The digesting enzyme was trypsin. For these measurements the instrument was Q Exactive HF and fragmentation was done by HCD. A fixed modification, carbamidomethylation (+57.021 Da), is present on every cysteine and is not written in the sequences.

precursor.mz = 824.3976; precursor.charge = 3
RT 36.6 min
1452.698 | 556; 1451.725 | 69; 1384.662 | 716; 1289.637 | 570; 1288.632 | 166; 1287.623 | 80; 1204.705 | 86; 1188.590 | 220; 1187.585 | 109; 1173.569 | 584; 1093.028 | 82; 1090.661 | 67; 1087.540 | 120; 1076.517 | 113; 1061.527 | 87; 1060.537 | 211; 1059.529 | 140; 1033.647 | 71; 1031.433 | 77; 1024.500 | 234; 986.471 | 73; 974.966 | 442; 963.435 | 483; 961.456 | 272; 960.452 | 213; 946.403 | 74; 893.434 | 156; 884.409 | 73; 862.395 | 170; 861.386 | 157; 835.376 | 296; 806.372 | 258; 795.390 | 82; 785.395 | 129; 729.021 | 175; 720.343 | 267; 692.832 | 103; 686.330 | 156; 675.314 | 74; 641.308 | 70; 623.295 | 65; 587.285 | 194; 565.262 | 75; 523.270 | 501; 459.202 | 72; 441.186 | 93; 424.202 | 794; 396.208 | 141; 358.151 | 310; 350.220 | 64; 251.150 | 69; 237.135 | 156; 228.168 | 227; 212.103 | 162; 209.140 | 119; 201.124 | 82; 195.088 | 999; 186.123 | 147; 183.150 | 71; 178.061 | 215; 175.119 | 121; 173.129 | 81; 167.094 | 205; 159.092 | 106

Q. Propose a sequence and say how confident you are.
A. [Acetyl]-MLHVYSEGKPNPLQDANLCSR, near certain

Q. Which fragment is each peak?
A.
m/z 175.119: y1
m/z 186.123: internal GK
m/z 209.140: internal HV-CO
m/z 212.103: internal PN
m/z 237.135: internal HV
m/z 251.150: internal LH
m/z 350.220: internal LHV
m/z 396.208: a3
m/z 424.202: b3
m/z 459.202: internal ANLC
m/z 523.270: b4
m/z 587.285: y10++
m/z 641.308: b11-NH3++
m/z 686.330: b5
m/z 692.832: y12++
m/z 720.343: y6
m/z 729.021: y19+++
m/z 785.395: y14++
m/z 835.376: y7
m/z 884.409: b7-H2O
m/z 893.434: y16++
m/z 946.403: y8-NH3
m/z 960.452: b17-NH3++
m/z 963.435: y8
m/z 974.966: y17++
m/z 1024.500: y18++
m/z 1076.517: y9
m/z 1093.028: y19++
m/z 1173.569: y10
m/z 1287.623: y11
m/z 1384.662: y12